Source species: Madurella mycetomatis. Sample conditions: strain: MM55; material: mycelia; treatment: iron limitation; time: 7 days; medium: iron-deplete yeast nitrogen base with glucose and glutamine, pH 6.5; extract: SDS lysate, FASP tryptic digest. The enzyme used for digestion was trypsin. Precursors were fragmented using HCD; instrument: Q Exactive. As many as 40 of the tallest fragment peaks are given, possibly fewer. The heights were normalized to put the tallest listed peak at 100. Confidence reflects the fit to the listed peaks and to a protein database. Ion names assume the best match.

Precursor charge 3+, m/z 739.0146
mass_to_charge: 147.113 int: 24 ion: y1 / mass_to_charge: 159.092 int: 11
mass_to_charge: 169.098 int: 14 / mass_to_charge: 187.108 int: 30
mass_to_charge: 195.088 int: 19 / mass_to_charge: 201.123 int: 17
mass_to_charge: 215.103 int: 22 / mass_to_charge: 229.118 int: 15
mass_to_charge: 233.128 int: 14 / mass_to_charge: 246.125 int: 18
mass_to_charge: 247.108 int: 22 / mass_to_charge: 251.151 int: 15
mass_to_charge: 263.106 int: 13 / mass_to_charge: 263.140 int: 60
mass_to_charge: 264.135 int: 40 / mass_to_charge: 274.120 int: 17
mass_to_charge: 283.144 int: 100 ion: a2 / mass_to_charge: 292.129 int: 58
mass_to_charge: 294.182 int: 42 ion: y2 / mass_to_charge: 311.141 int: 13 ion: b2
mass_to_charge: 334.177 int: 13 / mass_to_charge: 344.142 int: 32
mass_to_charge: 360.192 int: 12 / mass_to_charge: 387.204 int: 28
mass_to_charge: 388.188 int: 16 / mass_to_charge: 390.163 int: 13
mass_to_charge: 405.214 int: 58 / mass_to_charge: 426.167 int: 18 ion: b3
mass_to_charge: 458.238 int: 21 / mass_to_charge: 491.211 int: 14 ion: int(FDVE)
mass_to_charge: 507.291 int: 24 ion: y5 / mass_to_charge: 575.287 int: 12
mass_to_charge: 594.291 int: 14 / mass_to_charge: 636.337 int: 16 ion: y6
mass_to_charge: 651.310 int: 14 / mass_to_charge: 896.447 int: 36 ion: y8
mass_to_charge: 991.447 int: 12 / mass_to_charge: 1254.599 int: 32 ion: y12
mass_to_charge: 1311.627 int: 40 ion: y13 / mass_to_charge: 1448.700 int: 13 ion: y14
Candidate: YFDVEIHGPSSSPYEGGVFK
Confidence: very high
Next best: nothing close
Chemical formula: C103H143N23O32; Calculated mass: 2214.0269 Da; Share of listed intensity explained: 37%; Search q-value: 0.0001; Taxon: Madurella mycetomatis; Neutral mass: 2214.022 Da